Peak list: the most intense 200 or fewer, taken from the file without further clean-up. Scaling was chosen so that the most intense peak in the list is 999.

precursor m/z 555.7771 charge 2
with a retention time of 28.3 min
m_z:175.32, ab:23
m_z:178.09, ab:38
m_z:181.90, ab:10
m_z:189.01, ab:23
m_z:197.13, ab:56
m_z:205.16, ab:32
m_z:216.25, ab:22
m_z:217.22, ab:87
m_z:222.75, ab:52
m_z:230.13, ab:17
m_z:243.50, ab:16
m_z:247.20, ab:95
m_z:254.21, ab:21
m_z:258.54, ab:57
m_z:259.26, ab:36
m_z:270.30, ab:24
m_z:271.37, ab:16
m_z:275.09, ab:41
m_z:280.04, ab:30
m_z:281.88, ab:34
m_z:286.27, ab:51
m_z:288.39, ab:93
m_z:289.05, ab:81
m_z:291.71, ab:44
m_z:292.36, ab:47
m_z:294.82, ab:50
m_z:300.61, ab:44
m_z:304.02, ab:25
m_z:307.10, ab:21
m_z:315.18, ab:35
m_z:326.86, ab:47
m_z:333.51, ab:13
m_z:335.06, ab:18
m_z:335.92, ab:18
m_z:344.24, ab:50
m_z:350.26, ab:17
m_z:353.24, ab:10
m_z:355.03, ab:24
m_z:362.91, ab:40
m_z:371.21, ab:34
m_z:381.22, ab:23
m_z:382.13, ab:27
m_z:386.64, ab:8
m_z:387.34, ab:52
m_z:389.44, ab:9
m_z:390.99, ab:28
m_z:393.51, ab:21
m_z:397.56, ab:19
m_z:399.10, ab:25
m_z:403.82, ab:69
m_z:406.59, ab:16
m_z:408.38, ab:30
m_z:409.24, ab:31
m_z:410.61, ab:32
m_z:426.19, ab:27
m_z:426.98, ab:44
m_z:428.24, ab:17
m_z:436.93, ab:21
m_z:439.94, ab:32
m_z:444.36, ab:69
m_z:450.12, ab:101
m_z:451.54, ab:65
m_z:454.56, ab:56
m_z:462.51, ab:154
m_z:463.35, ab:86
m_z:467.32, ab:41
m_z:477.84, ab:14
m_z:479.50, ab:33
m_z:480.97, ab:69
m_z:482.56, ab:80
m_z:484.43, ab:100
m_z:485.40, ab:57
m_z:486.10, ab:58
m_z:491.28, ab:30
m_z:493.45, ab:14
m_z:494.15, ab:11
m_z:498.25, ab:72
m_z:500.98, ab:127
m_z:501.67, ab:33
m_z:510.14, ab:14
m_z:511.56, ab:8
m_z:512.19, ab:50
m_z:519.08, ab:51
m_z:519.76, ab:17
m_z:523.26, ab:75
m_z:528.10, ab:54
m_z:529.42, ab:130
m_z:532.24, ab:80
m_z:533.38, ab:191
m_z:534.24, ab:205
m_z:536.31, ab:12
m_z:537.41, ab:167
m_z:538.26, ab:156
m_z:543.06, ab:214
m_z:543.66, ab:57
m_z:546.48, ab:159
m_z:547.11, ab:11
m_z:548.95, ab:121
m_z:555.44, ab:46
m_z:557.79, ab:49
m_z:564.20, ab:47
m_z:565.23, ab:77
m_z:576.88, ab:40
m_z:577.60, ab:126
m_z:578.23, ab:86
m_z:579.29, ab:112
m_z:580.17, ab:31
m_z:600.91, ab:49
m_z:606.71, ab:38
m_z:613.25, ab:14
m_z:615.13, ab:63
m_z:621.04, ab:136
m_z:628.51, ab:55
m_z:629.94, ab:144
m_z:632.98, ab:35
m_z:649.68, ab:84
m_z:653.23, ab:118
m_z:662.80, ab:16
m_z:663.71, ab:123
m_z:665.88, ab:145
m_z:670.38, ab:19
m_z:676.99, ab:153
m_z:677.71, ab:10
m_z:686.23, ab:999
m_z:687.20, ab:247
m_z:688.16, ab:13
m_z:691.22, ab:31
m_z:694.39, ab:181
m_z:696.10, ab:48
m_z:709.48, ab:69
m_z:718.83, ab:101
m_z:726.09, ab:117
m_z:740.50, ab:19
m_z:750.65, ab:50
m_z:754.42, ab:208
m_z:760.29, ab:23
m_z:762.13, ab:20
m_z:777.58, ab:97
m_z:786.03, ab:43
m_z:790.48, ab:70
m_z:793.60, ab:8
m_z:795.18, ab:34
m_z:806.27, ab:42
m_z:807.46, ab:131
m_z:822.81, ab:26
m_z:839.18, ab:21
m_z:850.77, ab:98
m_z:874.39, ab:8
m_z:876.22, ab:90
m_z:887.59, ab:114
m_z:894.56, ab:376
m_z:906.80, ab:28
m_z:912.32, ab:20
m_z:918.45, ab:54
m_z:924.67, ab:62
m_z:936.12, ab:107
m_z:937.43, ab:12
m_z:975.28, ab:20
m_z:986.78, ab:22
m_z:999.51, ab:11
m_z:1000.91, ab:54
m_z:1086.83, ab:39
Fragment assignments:
| m/z | ion |
|---|---|
| 217.22 | b2+ |
| 288.39 | y2+ |
| 694.39 | y5+ |
| 807.46 | y6+ |
| 894.56 | y7+ |
| 918.45 | b8-H2O+ |
Proposed sequence: SESLENYIR
Assignment confidence: confident, 99%
Close rivals: none in contention
PTMs: none
Molecular formula: C47H75N13O18
Theoretical neutral mass: 1109.5353 Da
Mass error: +3.9 ppm
Explained intensity: 9%
Bonds covered: 4 of 8
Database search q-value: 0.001
Source protein: Ribonuclease Y (rny, A0A2T5ILG4)
Residues: 434-442
Order not shown by the fragments: S1-E2, E5-Y7, I8-R9

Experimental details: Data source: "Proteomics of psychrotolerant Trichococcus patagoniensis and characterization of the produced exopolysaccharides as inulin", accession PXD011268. The sample is from Trichococcus patagoniensis. Sample details: strain: DSM 18806T; material: cells; treatment: growth at 30 °C; extract: French press lysate, in-gel tryptic digest; fraction: gel slice b. The proteins underwent trypsin digestion. How were the spectra acquired? On LTQ Orbitrap, using CID. Fragment m/z values are accurate only to about 0.5.